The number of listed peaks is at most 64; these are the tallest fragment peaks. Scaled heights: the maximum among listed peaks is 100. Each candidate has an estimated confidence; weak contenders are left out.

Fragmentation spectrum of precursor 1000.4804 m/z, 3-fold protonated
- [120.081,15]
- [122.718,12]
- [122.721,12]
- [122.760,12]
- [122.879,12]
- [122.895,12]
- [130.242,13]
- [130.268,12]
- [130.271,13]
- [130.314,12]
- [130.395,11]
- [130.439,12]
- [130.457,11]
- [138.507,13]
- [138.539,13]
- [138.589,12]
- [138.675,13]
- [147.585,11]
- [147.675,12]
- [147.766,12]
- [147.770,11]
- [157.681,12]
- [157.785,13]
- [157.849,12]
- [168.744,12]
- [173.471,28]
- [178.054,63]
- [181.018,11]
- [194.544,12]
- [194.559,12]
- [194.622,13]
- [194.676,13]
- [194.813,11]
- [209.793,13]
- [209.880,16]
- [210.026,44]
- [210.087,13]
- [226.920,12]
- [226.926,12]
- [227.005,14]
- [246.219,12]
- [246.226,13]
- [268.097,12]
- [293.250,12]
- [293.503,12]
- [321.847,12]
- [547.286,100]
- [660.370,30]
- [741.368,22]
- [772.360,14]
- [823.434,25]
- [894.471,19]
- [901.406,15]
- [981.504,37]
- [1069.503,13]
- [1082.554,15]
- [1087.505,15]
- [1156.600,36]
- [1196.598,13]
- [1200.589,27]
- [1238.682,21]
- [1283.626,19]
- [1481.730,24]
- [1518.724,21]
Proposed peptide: GIRDTNDEVSLFGNPTSNTSAYLPSSTR
Estimated probability: 99%
Modifications: none; Theoretical neutral mass: 2998.4268 Da; Explained intensity: 38%; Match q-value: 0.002; Source protein: S-layer protein (KsCSTR_09970, A0A6G7GLF5); Measured neutral mass: 2998.419 Da; Cleavage: one end was not made by the enzyme; Stretches of unproven order: G1-D7, V9-S10, F12-N14, P15-T16, P24-S26, T27-R28
Peak identities: y(5) 547.286 | y(9) 981.504 | y(6) 660.370 | b(11) 1200.589 | y(7) 823.434 | y(14) 1481.730 | y(14)(2+) 741.368 | b(14) 1518.724 | y(8) 894.471 | y(12) 1283.626 | b(8) 901.406 | b(10) 1087.505 | Imm-F 120.081 | y(10) 1082.554 | b(7) 772.360 | y(11) 1196.598 | b(10)-H2O 1069.503 | y(2)(2+) 138.589

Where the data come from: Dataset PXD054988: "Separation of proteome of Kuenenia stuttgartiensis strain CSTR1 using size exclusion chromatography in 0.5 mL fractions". Taxon: Candidatus Kuenenia stuttgartensis. Conditions of this sample: run type: fraction series; strain: CSTR1; material: cell extract; extract: size exclusion fraction F4 (0.5 mL); fraction: F4. Protease: trypsin. Run on Orbitrap Fusion, fragmented with HCD.